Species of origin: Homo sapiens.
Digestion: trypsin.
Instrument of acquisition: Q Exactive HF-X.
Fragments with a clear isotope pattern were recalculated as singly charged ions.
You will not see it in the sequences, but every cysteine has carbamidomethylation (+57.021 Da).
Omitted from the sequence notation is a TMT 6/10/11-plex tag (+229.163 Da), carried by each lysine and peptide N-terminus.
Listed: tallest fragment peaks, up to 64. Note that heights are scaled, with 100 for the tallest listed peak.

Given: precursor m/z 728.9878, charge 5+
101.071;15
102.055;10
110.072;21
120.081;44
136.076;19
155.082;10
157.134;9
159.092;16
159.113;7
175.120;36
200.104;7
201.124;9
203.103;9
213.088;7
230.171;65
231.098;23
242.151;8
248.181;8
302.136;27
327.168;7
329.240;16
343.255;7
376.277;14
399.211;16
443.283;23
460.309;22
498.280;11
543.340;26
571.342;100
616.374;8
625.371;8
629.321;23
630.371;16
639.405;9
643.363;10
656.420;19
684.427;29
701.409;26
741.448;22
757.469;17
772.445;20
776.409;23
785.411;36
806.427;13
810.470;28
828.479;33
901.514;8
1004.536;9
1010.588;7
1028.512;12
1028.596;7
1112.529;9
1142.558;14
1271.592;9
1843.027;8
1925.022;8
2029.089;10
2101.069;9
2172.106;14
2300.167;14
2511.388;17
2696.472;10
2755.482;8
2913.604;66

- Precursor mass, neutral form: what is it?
  The value is 3639.903 Da, the product of (m/z − 1.00728) and 5.

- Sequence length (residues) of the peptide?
  The peptide is 29 residues long.

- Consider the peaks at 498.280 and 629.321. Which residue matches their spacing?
  The separation is 131.041, consistent with methionine (M) at residue mass 131.040.

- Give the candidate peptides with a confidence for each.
  VNQIGSVTEAIQACKLAQENGWGVMVSHR 0.99

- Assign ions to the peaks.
  571.342 is b_3, 230.171 is intact tag, 175.120 is y_1, 785.411 is y_7, 828.479 is b_6, 684.427 is b_4, 810.470 is b_6-H2O, 302.136 is int. TEA, 443.283 is b_2, 231.098 is int. TE, 629.321 is y_5, 741.448 is b_5, 110.072 is imm(H), 329.240 is b_1, 159.092 is imm(W), 399.211 is y_3, 101.071 is imm(Q), 2300.167 is y_18, 1142.558 is y_10, 2172.106 is y_17, 1028.512 is y_9, 498.280 is y_4, 102.055 is imm(E), 2101.069 is y_16, 1271.592 is y_11, 203.103 is int. TE-CO, 201.124 is int. VT, 242.151 is int. QI, 200.104 is int. QA, 213.088 is int. TE-H2O, 1028.596 is b_8, 1010.588 is b_8-H2O

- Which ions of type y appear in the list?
  y1, y3, y4, y5, y7, y9, y10, y11, y16, y17 and y18.

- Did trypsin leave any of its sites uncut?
  No cut occurred after K15, so the count is 1.